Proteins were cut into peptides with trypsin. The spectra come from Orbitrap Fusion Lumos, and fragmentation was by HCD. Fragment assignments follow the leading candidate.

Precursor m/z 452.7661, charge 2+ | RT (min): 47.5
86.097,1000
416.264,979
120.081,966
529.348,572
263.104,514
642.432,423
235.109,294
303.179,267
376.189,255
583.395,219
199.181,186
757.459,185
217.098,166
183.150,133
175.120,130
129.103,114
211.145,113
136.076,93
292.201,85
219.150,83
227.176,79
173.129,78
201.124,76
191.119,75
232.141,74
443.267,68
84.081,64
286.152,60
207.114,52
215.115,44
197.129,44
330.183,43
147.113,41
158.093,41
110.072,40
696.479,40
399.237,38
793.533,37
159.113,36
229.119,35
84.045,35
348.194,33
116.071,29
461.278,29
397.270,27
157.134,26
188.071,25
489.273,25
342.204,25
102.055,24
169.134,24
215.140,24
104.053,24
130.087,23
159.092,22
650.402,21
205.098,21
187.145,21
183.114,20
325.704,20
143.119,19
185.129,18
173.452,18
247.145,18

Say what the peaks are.
175.120 -> y1, 232.141 -> y2, 303.179 -> y3, 416.264 -> y4, 529.348 -> y5, 642.432 -> y6, 757.459 -> y7, 263.104 -> b2, 376.189 -> b3, 489.273 -> b4, 158.093 -> y1-NH3, 215.115 -> y2-NH3, 286.152 -> y3-NH3, 399.237 -> y4-NH3, 235.109 -> a2, 348.194 -> a3, 461.278 -> a4, 157.134 -> int IA-CO, 185.129 -> int IA, 199.181 -> int LI-CO, 201.124 -> int DL-CO, 227.176 -> int LI, 229.119 -> int DL, 342.204 -> int DLI, 86.097 -> imm L/I, 120.081 -> imm F

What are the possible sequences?
FDLIIAGR
Estimated confidence: near certain
Other contenders: none close